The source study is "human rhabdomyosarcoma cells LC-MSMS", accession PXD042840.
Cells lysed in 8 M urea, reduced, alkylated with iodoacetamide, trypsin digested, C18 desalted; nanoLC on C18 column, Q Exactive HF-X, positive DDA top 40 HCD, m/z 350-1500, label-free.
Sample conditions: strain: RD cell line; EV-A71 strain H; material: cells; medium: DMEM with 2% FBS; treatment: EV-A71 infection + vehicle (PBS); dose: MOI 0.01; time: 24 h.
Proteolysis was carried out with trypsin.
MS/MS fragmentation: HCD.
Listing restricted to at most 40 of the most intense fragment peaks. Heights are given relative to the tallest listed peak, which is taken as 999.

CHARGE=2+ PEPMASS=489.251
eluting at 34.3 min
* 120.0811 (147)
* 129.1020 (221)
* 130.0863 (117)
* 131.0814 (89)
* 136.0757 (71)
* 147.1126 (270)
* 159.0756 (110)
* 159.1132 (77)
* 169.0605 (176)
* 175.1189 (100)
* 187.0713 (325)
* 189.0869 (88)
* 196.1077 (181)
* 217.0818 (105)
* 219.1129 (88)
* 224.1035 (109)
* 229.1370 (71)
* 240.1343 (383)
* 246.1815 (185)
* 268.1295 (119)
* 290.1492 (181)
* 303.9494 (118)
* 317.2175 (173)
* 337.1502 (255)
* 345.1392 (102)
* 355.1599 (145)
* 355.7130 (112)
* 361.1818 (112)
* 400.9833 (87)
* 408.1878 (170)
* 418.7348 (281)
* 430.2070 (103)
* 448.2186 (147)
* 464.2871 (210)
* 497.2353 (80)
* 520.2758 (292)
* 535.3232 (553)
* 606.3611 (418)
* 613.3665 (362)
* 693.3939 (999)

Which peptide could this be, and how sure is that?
{"TDQLPFEK": "98%"}

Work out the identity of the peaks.
* 120.0811 = Imm-F
* 129.1020 = y1-H2O
* 130.0863 = y1-NH3
* 147.1126 = y1
* 189.0869 = a2
* 217.0818 = b2
* 345.1392 = b3
* 430.2070 = y7-NH3++
* 520.2758 = y4
Looks chimeric with: EGVSAAFAVK, charge 2, m/z 489.77; its peaks: b2 187.0713, y2 246.1815, y3 317.2175, y4 464.2871, y5 535.3232, y6 606.3611, y7 693.3939